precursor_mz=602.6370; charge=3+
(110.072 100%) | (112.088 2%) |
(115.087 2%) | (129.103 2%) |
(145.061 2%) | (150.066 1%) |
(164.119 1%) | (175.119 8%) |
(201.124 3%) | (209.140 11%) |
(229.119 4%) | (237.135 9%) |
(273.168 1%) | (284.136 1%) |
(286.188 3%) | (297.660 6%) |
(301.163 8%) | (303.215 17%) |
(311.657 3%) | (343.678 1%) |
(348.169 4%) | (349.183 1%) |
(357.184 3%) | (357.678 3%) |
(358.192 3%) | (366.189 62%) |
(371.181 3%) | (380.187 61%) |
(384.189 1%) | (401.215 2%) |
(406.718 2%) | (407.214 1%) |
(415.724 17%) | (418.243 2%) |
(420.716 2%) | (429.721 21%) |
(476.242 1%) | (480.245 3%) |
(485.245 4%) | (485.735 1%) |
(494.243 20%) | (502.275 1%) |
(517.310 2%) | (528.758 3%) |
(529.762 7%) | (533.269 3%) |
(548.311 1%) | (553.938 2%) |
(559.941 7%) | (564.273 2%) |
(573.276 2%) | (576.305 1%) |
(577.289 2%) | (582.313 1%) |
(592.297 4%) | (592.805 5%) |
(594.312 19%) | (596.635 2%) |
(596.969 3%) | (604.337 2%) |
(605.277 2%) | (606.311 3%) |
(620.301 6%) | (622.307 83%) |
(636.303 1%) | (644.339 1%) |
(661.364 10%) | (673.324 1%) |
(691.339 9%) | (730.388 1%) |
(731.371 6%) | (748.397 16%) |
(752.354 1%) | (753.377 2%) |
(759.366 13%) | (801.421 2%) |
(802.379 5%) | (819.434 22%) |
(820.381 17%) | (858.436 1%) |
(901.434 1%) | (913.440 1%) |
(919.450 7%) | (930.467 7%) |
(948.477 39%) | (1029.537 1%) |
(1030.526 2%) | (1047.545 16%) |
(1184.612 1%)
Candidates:
1. GSRPSHHVEASGSVDRK | 0.99
PTMs: none | Monoisotopic mass: 1804.8929 Da | Error: -2.0 ppm | Cleavages seen: 13 of 16 | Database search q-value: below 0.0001 | Protein: 40S ribosomal protein S19 (NCU07826, Q7SBD8) | Residues: 87-103 | Species: Neurospora crassa | Order not shown by the fragments: G1-S2, P4-S5, R16-K17
Fragment assignments: 110.072 = Imm-H | 112.088 = Imm-R-NH3 | 129.103 = y1-H2O | 145.061 = b2 | 201.124 = internal-VE-CO | 209.140 = internal-HV-CO | 229.119 = internal-VE | 237.135 = internal-HV | 273.168 = a3 | 284.136 = b3-NH3 | 286.188 = y2-NH3 | 301.163 = b3 | 303.215 = y2 | 311.657 = b6++ | 366.189 = y7-NH3++ | 371.181 = b7-H2O++ | 380.187 = b7++ | 401.215 = y3-NH3 | 418.243 = y3 | 420.716 = b8-H2O++ | 429.721 = b8++ | 485.245 = b5 | 494.243 = b9++ | 517.310 = y4 | 529.762 = b10++ | 564.273 = b11-H2O++ | 573.276 = b11++ | 592.805 = y11++ | 594.312 = a6 | 596.635 = prec-H2O+++ | 596.969 = prec-NH3+++ | 604.337 = y5 | 605.277 = b6-NH3 | 622.307 = b6 | 636.303 = b13-H2O++ | 644.339 = y6-NH3 | 661.364 = y6 | 730.388 = y7-H2O | 731.371 = y7-NH3 | 748.397 = y7 | 752.354 = b15++ | 753.377 = y14++ | 759.366 = b7 | 801.421 = y8-H2O | 819.434 = y8 | 858.436 = b8 | 930.467 = y9-H2O | 948.477 = y9 | 1029.537 = y10-H2O | 1030.526 = y10-NH3 | 1047.545 = y10 | 1184.612 = y11

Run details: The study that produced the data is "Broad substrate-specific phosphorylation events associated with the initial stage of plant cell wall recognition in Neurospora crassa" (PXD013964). Source species: Neurospora crassa. Sample conditions: strain: FGSC 2489; genotype: wild type; medium: Vogel's salts, pre-grown on 2% sucrose; treatment: D-xylose; dose: 2 mM; time: 2 minute. Digestion: trypsin. Instrument: Q Exactive.